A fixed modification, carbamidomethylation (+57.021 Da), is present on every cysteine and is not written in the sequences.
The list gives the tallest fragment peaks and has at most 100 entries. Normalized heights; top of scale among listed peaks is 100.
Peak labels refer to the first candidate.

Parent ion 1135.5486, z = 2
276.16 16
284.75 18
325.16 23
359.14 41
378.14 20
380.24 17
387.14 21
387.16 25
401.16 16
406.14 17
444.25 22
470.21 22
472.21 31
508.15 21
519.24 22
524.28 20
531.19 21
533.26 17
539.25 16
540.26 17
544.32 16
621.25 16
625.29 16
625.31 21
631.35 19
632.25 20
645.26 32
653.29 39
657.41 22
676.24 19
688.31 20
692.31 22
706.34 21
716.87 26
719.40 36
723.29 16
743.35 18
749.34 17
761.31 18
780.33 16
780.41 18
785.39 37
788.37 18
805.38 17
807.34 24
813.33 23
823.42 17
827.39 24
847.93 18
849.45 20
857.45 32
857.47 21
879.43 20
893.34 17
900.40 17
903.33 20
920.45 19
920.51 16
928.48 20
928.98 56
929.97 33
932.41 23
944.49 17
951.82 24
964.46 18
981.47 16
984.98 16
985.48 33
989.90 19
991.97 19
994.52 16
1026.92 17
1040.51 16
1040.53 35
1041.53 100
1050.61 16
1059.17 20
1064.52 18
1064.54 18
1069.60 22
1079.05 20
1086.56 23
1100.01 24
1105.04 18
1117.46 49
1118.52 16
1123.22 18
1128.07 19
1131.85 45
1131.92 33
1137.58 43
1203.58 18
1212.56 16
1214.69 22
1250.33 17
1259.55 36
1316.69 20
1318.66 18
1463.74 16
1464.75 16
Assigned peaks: y2 at 276.16; y6 at 780.41; y8 at 1040.53; y10 at 1316.69; y11 at 1463.74; y16++ at 984.98; b3 at 359.14; b7 at 807.34; b9 at 1117.46; y12-NH3++ at 805.38; b10-H2O at 1212.56; y16++ 13C at 985.48; y11 13C at 1464.75
Ranked matches:
1. DWGIDGYFYIPYDYLIEK [tentative]
2. DWGIDGYFYIPYDYLLEK [tentative]
I/L variants: identical fragment masses.
Observed mass: 2269.083 Da

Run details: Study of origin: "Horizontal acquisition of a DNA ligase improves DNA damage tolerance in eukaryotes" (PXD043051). Taxonomy: Adineta vaga. The sample: material: whole animal soluble protein extract. Protease for the digest: trypsin. The spectra were recorded on timsTOF Pro.